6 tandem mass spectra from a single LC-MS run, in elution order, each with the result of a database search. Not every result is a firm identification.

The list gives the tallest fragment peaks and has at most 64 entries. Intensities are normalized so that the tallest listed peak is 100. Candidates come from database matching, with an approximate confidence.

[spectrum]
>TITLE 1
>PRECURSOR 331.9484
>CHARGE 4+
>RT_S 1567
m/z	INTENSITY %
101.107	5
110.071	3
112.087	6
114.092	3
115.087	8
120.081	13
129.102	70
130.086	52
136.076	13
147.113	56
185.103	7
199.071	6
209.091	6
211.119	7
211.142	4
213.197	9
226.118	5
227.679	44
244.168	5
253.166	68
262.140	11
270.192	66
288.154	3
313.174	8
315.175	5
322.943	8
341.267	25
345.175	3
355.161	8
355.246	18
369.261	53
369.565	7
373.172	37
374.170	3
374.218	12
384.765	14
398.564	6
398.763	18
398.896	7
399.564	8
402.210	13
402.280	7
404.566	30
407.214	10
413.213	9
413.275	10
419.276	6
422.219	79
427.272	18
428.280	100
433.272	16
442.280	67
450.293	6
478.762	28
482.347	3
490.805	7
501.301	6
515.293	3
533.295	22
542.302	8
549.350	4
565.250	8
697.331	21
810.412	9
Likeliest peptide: LRVLARSSPT(-18.01)DK
Certainty: 40%
Alternative assignments: LRVLARSSPTD(-18.01)K (confidence 40%); LRVLARSS(-18.01)PTDK (confidence 5%)
Fragment annotation for the leading candidate: 147.113 -> y1 +K, 262.140 -> y2 +D, 345.175 -> y3 +T(-18.01), 422.219 -> y8++, 478.762 -> y9++ +L, 404.566 -> y11+++ +RV, 270.192 -> b2 +LR, 369.261 -> b3 +V, 482.347 -> b4 +L, 355.246 -> b6++ +AR, 398.763 -> b7++ +S, 442.280 -> b8++ +S, 490.805 -> b9++ +P, 129.102 -> y1-H2O, 130.086 -> y1-NH3, 413.213 -> y8-H2O++, 253.166 -> b2-NH3, 433.272 -> b8-H2O++, 341.267 -> a3, 199.071 -> internal T(-18.01)D, 315.175 -> internal ARS, 355.161 -> internal SSPT(-18.01), 402.210 -> internal ARSS, 101.107 -> imm. K, 112.087 -> imm. R-NH3

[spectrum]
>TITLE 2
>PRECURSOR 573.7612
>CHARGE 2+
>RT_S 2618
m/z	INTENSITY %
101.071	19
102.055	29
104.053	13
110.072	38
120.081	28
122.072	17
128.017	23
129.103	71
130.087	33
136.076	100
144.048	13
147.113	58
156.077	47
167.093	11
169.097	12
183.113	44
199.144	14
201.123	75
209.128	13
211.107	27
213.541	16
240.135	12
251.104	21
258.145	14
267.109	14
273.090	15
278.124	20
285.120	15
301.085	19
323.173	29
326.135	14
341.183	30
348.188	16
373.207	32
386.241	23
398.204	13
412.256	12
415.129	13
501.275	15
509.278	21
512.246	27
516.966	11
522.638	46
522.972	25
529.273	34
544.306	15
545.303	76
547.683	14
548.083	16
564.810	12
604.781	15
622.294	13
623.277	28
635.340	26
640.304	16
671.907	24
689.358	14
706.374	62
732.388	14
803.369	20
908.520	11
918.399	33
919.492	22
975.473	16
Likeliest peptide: EVDYQNLEH
Certainty: 99%
Fragment annotation: 156.077 -> y1 +H, 285.120 -> y2 +E, 398.204 -> y3 +L, 512.246 -> y4 +N, 640.304 -> y5 +Q, 803.369 -> y6 +Y, 918.399 -> y7 +D, 267.109 -> y2-H2O, 622.294 -> y5-H2O, 623.277 -> y5-NH3, 211.107 -> b2-H2O, 326.135 -> b3-H2O, 102.055 -> a1, 201.123 -> a2, 101.071 -> imm. Q, 110.072 -> imm. H, 136.076 -> imm. Y

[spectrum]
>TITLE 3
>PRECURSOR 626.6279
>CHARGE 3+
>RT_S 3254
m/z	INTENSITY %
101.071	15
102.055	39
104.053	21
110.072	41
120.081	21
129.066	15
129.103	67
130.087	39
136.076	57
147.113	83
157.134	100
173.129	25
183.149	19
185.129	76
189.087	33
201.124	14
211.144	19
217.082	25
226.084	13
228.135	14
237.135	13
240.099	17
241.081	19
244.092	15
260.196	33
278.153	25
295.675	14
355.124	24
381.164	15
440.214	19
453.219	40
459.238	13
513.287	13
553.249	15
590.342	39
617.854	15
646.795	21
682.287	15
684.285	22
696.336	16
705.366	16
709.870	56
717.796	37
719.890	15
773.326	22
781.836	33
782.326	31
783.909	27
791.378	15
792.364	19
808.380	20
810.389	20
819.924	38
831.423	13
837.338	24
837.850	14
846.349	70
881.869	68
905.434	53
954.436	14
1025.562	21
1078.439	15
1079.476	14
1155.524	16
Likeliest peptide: EENIVHSYPCDWRTK via the M+1 peak
Certainty: 99%
Fragment annotation: 147.113 -> y1 +K, 590.342 -> y4 +WRT, 295.675 -> y4++, 705.366 -> y5 +D, 808.380 -> y6 +C, 905.434 -> y7 +P, 453.219 -> y7++, 1155.524 -> y9 +SY, 646.795 -> y10++ +H, 696.336 -> y11++ +V, 129.103 -> y1-H2O, 130.087 -> y1-NH3, 241.081 -> b2-H2O, 355.124 -> b3-H2O, 791.378 -> b7-H2O, 792.364 -> b7-NH3, 954.436 -> b8-H2O, 102.055 -> a1, 110.072 -> imm. H, 136.076 -> imm. Y

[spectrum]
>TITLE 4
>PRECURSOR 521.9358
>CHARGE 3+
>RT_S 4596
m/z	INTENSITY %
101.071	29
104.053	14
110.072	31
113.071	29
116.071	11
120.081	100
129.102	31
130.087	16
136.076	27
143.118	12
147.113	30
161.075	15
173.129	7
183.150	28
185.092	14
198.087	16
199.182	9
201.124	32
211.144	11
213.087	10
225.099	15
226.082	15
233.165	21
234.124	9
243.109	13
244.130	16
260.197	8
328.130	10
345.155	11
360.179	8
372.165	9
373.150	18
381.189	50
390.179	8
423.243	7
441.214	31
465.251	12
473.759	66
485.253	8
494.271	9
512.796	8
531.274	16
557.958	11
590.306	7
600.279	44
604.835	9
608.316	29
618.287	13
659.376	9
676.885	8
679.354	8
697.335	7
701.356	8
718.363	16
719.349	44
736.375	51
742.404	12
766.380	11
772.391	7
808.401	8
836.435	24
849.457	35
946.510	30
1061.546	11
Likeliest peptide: QNFIDPLQNLHD(-18.01)K
Certainty: 90%
Fragment annotation: 147.113 -> y1 +K, 244.130 -> y2 +D(-18.01), 381.189 -> y3 +H, 494.271 -> y4 +L, 608.316 -> y5 +N, 736.375 -> y6 +Q, 849.457 -> y7 +L, 946.510 -> y8 +P, 473.759 -> y8++, 1061.546 -> y9 +D, 531.274 -> y9++, 718.363 -> y12++ +NFI, 243.109 -> b2 +QN, 390.179 -> b3 +F, 618.287 -> b5 +ID, 129.102 -> y1-H2O, 130.087 -> y1-NH3, 590.306 -> y5-H2O, 719.349 -> y6-NH3, 360.179 -> y6-NH3++, 465.251 -> y8-NH3++, 225.099 -> b2-H2O, 226.082 -> b2-NH3, 372.165 -> b3-H2O, 373.150 -> b3-NH3, 485.253 -> b4-H2O, 600.279 -> b5-H2O, 697.335 -> b6-H2O, 101.071 -> a1, 183.150 -> internal PL-CO, 185.092 -> internal DP-CO, 211.144 -> internal PL, 213.087 -> internal DP, 110.072 -> imm. H, 120.081 -> imm. F

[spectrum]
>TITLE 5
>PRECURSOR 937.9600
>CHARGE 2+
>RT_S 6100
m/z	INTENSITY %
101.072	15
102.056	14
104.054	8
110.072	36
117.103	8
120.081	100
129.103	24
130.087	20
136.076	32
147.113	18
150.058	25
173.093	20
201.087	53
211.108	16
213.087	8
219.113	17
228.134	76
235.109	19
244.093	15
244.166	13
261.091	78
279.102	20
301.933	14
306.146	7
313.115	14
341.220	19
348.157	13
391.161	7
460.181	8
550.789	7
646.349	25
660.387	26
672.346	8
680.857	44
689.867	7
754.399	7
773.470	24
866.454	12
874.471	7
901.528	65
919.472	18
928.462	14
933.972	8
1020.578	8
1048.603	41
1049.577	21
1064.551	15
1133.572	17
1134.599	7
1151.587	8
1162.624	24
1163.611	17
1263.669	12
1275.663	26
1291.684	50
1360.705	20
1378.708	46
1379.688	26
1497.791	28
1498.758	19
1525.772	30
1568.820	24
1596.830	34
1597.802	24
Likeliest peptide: VQLYRIQFNESFAEM
Certainty: 99%
Fragment annotation: 150.058 -> y1 +M, 279.102 -> y2 +E, 228.134 -> b2 +VQ, 341.220 -> b3 +L, 660.387 -> b5 +YR, 773.470 -> b6 +I, 901.528 -> b7 +Q, 1048.603 -> b8 +F, 1162.624 -> b9 +N, 1291.684 -> b10 +E, 646.349 -> b10++, 1378.708 -> b11 +S, 689.867 -> b11++, 1525.772 -> b12 +F, 1596.830 -> b13 +A, 261.091 -> y2-H2O, 211.108 -> b2-NH3, 1360.705 -> b11-H2O, 680.857 -> b11-H2O++, 754.399 -> b12-H2O++, 1497.791 -> a12, 1568.820 -> a13, 173.093 -> internal AE-CO, 201.087 -> internal AE, 219.113 -> internal FA, 235.109 -> internal SF, 244.093 -> internal NE, 306.146 -> internal SFA, 348.157 -> internal FAE, 391.161 -> internal FNE, 101.072 -> imm. Q, 102.056 -> imm. E, 104.054 -> imm. M, 120.081 -> imm. F, 136.076 -> imm. Y

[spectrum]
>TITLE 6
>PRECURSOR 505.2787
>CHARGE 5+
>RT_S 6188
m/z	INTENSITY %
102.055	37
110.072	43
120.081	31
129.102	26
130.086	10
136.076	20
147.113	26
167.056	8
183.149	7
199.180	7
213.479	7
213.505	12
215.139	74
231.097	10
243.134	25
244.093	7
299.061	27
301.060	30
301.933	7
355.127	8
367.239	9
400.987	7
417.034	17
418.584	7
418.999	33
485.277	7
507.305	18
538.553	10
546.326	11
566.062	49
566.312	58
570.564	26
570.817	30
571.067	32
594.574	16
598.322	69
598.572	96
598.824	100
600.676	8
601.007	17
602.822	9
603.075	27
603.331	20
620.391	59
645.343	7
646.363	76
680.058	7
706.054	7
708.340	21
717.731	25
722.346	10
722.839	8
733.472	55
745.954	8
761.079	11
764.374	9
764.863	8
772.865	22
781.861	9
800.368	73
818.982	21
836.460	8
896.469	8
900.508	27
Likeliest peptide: LEENVHYFGRTVETLLLRFGK via the M+1 peak
Certainty: 90%
Fragment annotation: 147.113 -> y1 +K, 507.305 -> y4 +RFG, 620.391 -> y5 +L, 733.472 -> y6 +L, 367.239 -> y6++, 818.982 -> y14++, 546.326 -> y14+++, 900.508 -> y15++ +Y, 600.676 -> y15+++, 646.363 -> y16+++ +H, 243.134 -> b2 +LE, 722.346 -> b6, 129.102 -> y1-H2O, 130.086 -> y1-NH3, 215.139 -> a2, 102.055 -> imm. E, 110.072 -> imm. H, 120.081 -> imm. F, 136.076 -> imm. Y, 601.007 -> y15+++ iso1

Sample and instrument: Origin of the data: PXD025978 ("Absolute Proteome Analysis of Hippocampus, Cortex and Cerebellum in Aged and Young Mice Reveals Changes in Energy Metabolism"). Organism: Mus musculus. Experimental condition: strain: C57BL/10J; extract: SDS lysate, MED FASP LysC and trypsin digest. The digestion used trypsin. Mass spectrometer: Q Exactive HF. Fragmentation method: HCD.